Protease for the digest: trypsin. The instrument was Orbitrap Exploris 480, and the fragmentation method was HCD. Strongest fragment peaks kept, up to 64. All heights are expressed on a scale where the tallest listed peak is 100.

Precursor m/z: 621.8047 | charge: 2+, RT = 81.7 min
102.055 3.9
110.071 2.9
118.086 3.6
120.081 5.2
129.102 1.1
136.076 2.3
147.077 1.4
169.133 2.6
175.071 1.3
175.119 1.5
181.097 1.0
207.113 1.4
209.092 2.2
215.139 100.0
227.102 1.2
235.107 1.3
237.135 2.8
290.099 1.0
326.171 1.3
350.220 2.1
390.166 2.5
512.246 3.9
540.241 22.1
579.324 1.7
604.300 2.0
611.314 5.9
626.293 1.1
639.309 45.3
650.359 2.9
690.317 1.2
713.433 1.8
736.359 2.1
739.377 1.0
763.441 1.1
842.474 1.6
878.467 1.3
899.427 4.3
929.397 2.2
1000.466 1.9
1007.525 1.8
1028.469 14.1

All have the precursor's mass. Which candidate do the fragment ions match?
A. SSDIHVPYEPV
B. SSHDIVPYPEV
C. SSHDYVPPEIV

Answer: A

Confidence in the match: 99%
Peak identities:
* 102.055 = E immonium
* 110.071 = H immonium
* 118.086 = y1
* 136.076 = Y immonium
* 147.077 = a2
* 175.071 = b2
* 209.092 = internal EP-H2O
* 215.139 = y2
* 227.102 = internal EP
* 237.135 = internal HV
* 290.099 = b3
* 326.171 = y3-H2O
* 350.220 = internal IHV
* 390.166 = internal PYE
* 512.246 = a5
* 540.241 = b5
* 604.300 = y5
* 611.314 = a6
* 639.309 = b6
* 736.359 = b7
* 899.427 = b8
* 1028.469 = b9
Likely also present: FSEDLAYLQR (2+), giving y1 175.119, b2 235.107, y4 579.324, y5 650.359, y6 763.441, y7 878.467